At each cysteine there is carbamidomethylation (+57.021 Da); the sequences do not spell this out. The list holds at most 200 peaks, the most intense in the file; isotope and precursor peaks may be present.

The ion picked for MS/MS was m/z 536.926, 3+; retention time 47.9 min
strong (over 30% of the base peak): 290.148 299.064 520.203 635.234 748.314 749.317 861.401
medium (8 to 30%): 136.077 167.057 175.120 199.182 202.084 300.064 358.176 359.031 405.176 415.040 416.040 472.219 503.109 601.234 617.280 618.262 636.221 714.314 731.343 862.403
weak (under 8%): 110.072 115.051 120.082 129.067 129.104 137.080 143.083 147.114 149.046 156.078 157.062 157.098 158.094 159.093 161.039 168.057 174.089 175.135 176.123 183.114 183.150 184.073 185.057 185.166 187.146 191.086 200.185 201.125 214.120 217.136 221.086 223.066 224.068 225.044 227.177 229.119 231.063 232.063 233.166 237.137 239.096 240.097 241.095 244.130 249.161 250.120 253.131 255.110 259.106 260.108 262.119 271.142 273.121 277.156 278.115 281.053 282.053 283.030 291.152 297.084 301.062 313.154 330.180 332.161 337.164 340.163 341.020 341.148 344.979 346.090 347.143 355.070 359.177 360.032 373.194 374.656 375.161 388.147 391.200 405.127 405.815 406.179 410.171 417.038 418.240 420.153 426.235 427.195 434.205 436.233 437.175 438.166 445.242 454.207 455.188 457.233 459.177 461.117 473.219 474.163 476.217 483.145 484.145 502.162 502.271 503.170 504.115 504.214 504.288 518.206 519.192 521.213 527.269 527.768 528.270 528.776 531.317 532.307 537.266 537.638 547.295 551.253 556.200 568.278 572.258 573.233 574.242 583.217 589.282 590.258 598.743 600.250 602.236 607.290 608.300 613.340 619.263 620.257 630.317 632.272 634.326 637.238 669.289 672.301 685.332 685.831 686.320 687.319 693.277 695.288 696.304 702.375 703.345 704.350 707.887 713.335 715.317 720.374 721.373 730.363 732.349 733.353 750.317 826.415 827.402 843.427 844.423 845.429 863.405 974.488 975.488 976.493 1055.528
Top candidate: NSGVNYLILDDDDR (confidence 99%)
Modified residues: none
Share of listed intensity explained: 58%
Cleavages seen: 12 of 13
Source protein: Breast cancer anti-estrogen resistance protein 3 (BCAR3, O75815)
Protein's organism: Homo sapiens
Stretches of unproven order: N1-S2
Fragment matches: 129.104 = internal GV-CO, 136.077 = Y immonium, 137.080 = Y immonium iso1, 157.098 = internal GV, 158.094 = y1-NH3, 174.089 = a2, 175.120 = y1, 176.123 = y1 iso1, 184.073 = b2-H2O, 185.057 = b2-NH3, 199.182 = internal LI-CO, 200.185 = internal LI-CO iso1, 201.125 = internal LD-CO, 202.084 = b2, 214.120 = internal VN, 227.177 = internal LI, 229.119 = internal LD, 231.063 = internal DD, 241.095 = b3-H2O, 244.130 = internal SGV, 249.161 = internal YL-CO, 250.120 = internal NY-CO, 259.106 = b3, 271.142 = internal GVN, 273.121 = y2-NH3, 277.156 = internal YL, 278.115 = internal NY, 290.148 = y2, 291.152 = y2 iso1, 330.180 = a4, 340.163 = b4-H2O, 341.148 = b4-NH3, 346.090 = internal DDD, 358.176 = b4, 359.177 = b4 iso1, 388.147 = y3-NH3, 391.200 = internal NYL, 405.176 = y3, 406.179 = y3 iso1, 434.205 = internal GVNY, 454.207 = b5-H2O, 455.188 = b5-NH3, 457.233 = internal ILDD, 459.177 = internal LDDD, 461.117 = internal DDDD, 472.219 = b5, 473.219 = b5 iso1, 504.288 = internal NYLI, 520.203 = y4, 618.262 = b6-NH3, 619.263 = b6-NH3 iso1, 635.234 = y5, 730.363 = b7-H2O, 731.343 = b7-NH3, 732.349 = b7-NH3 iso1, 733.353 = b7-NH3 iso2, 748.314 = y6, 749.317 = y6 iso1, 750.317 = y6 iso2, 844.423 = b8-NH3, 845.429 = b8-NH3 iso1, 861.401 = y7, 862.403 = y7 iso1, 863.405 = y7 iso2, 974.488 = y8, 975.488 = y8 iso1, 976.493 = y8 iso2

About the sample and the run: Sample from Homo sapiens. The protease used was trypsin. Fragmented using HCD.